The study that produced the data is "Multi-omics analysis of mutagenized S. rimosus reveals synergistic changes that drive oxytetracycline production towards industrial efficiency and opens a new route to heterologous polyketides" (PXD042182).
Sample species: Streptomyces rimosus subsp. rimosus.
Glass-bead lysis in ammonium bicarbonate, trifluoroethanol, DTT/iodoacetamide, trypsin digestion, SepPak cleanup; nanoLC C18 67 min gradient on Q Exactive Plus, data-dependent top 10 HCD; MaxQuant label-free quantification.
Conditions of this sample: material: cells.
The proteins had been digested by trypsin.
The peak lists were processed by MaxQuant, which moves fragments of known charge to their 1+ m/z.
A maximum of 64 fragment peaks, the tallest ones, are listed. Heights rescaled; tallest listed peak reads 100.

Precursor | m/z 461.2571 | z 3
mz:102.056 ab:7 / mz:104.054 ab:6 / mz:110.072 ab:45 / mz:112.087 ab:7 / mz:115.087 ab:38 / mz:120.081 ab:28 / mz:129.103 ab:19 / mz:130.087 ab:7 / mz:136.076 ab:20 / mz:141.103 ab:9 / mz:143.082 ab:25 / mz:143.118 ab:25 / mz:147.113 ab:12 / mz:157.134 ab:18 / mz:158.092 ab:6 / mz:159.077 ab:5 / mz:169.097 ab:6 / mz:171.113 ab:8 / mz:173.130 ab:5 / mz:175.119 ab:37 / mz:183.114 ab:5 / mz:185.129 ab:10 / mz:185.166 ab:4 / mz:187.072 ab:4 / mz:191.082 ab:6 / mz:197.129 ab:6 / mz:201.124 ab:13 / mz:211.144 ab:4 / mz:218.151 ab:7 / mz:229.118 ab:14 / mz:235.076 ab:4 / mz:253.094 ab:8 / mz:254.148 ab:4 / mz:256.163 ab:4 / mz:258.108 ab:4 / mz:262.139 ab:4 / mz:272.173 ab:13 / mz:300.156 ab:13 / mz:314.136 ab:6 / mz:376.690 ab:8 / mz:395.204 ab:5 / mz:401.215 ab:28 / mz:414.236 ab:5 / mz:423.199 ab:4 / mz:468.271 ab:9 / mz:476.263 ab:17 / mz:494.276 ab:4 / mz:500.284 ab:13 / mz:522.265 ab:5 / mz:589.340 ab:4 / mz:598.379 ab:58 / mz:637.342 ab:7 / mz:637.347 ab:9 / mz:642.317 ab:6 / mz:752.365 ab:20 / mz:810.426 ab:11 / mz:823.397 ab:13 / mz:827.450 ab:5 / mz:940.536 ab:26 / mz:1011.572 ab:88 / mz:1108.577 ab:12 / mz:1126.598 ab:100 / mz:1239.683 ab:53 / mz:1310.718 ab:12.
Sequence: AALDALNDIGRPR [99%]
Modified residues: none
Precursor mass error: +1.5 ppm
Bonds covered: 9 of 12
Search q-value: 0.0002
Protein: Bifunctional protein PyrR (pyrR, A0ABY3ZAZ3)
Organism: Streptomyces rimosus
Neutral mass: 1380.749 Da
Peak assignments: 112.087 (Imm-R-NH3), 115.087 (a2), 143.082 (b2), 143.118 (internal-IG-CO), 157.134 (internal-AL-CO), 158.092 (y1-NH3), 159.077 (internal-DA-CO), 171.113 (internal-IG), 175.119 (y1), 185.129 (internal-AL), 187.072 (internal-DA), 201.124 (internal-LD-CO), 229.118 (internal-LD), 256.163 (b3), 272.173 (y2), 300.156 (internal-ALD), 468.271 (y4-NH3), 598.379 (y5), 810.426 (y7-NH3), 827.450 (y7), 940.536 (y8), 1011.572 (y9), 1126.598 (y10), 1239.683 (y11), 1310.718 (y12)